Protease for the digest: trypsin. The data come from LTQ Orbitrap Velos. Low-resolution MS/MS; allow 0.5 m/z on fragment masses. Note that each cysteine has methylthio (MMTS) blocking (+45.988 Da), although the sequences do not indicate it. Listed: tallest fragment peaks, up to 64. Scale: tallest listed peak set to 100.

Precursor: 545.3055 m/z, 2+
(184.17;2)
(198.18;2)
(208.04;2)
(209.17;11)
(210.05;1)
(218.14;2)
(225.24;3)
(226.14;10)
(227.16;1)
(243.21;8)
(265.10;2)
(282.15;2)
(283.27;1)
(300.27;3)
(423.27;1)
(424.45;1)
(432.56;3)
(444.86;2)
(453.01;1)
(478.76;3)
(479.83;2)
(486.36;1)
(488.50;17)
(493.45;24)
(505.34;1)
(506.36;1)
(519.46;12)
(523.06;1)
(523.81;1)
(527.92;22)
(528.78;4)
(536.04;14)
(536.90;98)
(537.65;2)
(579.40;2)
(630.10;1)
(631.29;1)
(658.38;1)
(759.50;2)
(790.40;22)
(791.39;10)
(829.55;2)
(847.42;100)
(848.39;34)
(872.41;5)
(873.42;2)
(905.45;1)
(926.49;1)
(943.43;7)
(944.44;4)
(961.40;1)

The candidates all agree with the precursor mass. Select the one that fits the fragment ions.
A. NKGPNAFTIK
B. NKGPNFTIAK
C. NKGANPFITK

Choice B (NKGPNFTIAK). b and y ions matched to peaks: 8 for A, 13 for B and 7 for C.

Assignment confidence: confident
Fragment matches:
b2-H2O+: 225.24
b2-NH3+: 226.14
b2+: 243.21
b3+: 300.27
y9++: 488.50
parent-H2O++: 536.04
y5+: 579.40
y7+: 790.40
y7+ 13C: 791.39
y8-H2O+: 829.55
y8+: 847.42
y8+ 13C: 848.39
b8+: 872.41
b8+ 13C: 873.42
b9+: 943.43
b9+ 13C: 944.44